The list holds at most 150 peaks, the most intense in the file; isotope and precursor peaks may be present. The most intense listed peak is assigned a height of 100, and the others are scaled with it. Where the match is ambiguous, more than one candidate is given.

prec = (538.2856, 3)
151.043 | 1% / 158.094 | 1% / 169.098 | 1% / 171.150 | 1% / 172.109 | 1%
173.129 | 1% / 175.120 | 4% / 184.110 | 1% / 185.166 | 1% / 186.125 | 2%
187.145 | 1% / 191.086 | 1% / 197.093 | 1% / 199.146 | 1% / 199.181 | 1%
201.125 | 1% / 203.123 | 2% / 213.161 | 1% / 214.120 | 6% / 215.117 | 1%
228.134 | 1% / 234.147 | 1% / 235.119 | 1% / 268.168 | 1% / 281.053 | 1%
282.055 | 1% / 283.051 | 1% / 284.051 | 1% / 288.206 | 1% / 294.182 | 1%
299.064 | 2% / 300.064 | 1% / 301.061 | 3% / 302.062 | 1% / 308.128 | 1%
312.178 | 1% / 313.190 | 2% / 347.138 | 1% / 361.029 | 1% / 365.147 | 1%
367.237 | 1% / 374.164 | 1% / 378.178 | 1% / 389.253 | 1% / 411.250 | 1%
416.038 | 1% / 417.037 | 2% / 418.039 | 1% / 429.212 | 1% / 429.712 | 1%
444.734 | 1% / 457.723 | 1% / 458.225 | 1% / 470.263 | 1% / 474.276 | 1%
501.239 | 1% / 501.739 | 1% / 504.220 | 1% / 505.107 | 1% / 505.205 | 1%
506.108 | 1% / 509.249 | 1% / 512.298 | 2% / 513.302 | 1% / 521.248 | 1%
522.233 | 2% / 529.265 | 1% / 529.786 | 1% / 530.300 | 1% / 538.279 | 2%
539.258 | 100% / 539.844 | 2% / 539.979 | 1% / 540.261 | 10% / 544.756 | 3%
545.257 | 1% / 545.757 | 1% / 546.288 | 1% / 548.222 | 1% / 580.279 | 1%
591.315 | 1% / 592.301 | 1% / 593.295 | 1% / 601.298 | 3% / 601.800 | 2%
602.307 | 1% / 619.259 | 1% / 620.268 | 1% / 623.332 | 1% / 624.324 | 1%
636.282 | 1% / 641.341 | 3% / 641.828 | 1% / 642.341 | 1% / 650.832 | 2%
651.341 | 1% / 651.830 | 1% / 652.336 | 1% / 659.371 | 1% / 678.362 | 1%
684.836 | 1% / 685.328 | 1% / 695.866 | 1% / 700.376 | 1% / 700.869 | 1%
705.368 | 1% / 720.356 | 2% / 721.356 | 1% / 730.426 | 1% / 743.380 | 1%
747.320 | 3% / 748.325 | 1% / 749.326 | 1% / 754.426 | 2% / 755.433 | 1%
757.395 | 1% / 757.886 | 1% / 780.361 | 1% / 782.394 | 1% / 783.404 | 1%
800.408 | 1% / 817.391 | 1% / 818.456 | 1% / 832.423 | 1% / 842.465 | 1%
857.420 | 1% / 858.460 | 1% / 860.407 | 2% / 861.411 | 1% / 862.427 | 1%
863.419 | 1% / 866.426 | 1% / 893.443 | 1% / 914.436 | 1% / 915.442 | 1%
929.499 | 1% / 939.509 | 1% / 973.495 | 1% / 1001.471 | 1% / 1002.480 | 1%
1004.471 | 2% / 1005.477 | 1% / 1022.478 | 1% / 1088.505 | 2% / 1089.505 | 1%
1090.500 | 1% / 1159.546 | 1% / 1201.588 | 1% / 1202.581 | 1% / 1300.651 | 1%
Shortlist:
#1 VNVVLSSGHESDTLR	high, 99%
Modified residues: none
Formula: C67H113N21O25
Precursor error: +8.2 ppm
Bond coverage: 13 of 14
Measured neutral mass: 1611.835 Da
Order not fixed by the main ion series: S11-D12
Peak identities: 158.094 y1-NH3, 175.120 y1, 186.125 a2, 197.093 b2-NH3, 214.120 b2, 288.206 y2, 313.190 b3, 389.253 y3, 429.212 y7^2+, 429.712 y7^2+ 13C, 457.723 y8^2+, 458.225 y8^2+ 13C, 501.239 y9^2+, 501.739 y9^2+ 13C, 544.756 y10^2+, 545.257 y10^2+ 13C, 545.757 y10^2+ 13C2, 591.315 y5, 601.298 y11^2+, 601.800 y11^2+ 13C, 641.828 y12-H2O^2+, 650.832 y12^2+, 720.356 y6, 721.356 y6 13C, 757.395 y14^2+, 857.420 y7, 914.436 y8, 915.442 y8 13C, 1001.471 y9, 1002.480 y9 13C, 1088.505 y10, 1089.505 y10 13C, 1090.500 y10 13C2, 1201.588 y11, 1202.581 y11 13C, 1300.651 y12

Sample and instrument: Sampled organism(s): Homo sapiens. Anti-Flag magnetic bead immunoprecipitation from NETN lysates, SDS-PAGE, Coomassie-stained lanes excised, in-gel trypsin digestion, peptides in 0.5% formic acid; nanoLC (EASY-nLC 1000) on Q Exactive Plus. Conditions of this sample: strain: MDA-MB-231; material: cells; genotype: stable expression of Flag-UFL1; treatment: MG132; anti-Flag pull-down of Flag-UFL1; time: 6 h MG132; extract: anti-Flag immunoprecipitate, in-gel tryptic digest. The protease used was trypsin. Fragmentation was carried out by HCD.